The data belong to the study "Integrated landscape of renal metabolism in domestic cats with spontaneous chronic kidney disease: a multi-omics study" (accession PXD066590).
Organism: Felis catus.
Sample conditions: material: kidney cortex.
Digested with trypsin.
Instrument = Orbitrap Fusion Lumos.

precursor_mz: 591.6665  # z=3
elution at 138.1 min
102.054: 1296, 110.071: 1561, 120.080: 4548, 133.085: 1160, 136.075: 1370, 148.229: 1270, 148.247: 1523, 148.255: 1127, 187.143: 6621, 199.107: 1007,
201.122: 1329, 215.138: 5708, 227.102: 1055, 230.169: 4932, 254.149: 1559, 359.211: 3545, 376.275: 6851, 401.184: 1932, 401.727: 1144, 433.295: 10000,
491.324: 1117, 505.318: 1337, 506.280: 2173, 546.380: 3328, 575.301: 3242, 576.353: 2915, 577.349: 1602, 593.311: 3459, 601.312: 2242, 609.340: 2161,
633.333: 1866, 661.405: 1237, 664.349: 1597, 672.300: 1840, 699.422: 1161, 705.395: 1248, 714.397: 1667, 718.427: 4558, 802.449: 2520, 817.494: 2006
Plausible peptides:
1) TLLPMPGVM(+15.99)VGDIGK(+229.16) (0.55)
2) TLLPMP(+15.99)GVMVGDIGK(+229.16) (0.40)
The doubt is over which residue is modified.
Protein: Acyl-coenzyme A oxidase (ACOX3, A0ABI7Z2U2)
Protein positions: 235-249
Species: Felis catus
Neutral mass: 1771.978 Da
Matched peaks, taking the likeliest candidate: 187.143 [a2], 215.138 [b2], 230.169 [intact tag], 254.149 [int(PGV)], 376.275 [y1], 401.184 [int(PGVM(+15.99))], 433.295 [y2], 546.380 [y3], 609.340 [y10 2+], 661.405 [y4], 718.427 [y5], 817.494 [y6]